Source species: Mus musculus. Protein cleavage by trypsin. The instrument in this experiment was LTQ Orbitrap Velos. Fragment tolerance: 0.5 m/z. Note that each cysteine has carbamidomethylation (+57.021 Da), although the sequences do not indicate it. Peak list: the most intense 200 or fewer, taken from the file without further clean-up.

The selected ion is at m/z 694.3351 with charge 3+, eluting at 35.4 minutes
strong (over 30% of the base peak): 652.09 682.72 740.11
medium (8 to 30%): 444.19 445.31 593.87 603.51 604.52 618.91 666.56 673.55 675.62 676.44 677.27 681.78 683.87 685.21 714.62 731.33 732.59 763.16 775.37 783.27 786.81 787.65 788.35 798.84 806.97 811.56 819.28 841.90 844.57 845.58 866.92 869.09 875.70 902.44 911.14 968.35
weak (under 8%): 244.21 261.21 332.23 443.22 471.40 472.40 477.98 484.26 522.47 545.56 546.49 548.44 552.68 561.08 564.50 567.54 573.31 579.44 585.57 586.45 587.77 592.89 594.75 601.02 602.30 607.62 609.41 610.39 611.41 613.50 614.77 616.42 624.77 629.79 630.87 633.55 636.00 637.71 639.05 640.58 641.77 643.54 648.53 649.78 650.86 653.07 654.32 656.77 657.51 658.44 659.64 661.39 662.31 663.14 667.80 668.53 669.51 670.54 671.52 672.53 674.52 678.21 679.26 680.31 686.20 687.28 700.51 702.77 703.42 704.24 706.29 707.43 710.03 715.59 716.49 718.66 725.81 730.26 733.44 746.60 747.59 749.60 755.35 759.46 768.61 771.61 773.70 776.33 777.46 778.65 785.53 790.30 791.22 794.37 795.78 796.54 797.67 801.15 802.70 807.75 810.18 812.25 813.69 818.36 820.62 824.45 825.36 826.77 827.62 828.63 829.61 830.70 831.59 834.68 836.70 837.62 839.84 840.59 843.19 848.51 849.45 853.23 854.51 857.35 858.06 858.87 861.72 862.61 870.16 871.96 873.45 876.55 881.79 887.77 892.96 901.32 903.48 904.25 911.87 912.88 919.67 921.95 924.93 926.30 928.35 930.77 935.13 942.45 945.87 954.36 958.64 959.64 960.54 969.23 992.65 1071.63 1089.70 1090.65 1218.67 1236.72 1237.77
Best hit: EDDKLTEEEFIEGTLANK - 99%
Modifications: none
Elemental formula: C89H141N21O36
Theoretical neutral mass: 2079.9848 Da
Bonds covered: 6 of 17
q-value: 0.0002
Observed mass: 2079.983 Da
Stretches of unproven order: E1-F10, G13-T14, N17-K18
Peak identities: 261.21 [y2+]; 445.31 [y4+]; 603.51 [y6+]; 604.52 [y6+ isotope]; 618.91 [b10++]; 666.56 [b11-H2O++]; 675.62 [b11++]; 685.21 [b6-NH3+]; 686.20 [b6-NH3+ isotope]; 740.11 [b12++]; 819.28 [b14++]; 875.70 [b15++]; 911.14 [b16++]